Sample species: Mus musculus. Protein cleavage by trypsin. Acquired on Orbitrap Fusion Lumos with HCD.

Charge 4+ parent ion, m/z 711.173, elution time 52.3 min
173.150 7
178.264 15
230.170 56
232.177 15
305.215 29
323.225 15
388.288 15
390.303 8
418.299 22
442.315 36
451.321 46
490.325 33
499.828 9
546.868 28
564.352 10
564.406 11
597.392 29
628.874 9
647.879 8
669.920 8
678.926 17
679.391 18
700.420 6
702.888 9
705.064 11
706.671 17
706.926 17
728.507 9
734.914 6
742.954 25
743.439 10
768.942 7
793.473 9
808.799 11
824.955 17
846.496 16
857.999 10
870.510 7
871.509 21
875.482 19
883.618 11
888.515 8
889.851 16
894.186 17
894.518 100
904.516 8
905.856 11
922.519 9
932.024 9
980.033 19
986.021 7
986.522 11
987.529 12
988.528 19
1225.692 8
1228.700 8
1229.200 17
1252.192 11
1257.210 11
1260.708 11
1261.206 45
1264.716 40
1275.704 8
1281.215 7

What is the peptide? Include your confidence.
[+304.2071]-IK[+304.2071]ELTYQTEEDK[+304.2071]K[+304.2071]
Confidence in the match: 99%
Runners-up: n/a

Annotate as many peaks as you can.
305.215 -> tag ion, 390.303 -> a1+, 418.299 -> b1+, 442.315 -> y2++, 451.321 -> y1+, 490.325 -> b3++, 499.828 -> y3++, 546.868 -> b4++, 564.352 -> y4++, 597.392 -> b5++, 628.874 -> y5++, 669.920 -> b6-H2O++, 678.926 -> b6++, 679.391 -> y6++, 706.671 -> prec-H2O++++, 706.926 -> prec-H2O++++ 13C, 734.914 -> y7-NH3++, 742.954 -> b7++, 793.473 -> b8++, 808.799 -> y12+++, 824.955 -> y8++, 857.999 -> b9++, 875.482 -> y9++, 883.618 -> y2+, 922.519 -> b10++, 932.024 -> y10++, 980.033 -> b11++

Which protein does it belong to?
Myosin-6 (Myh6, Q02566), residues 1849 to 1861.

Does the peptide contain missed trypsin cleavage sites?
Yes: after K2 and K12 (2 in all).

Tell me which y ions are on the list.
y1, y2, y3, y4, y5, y6, y8, y9, y10 and y12.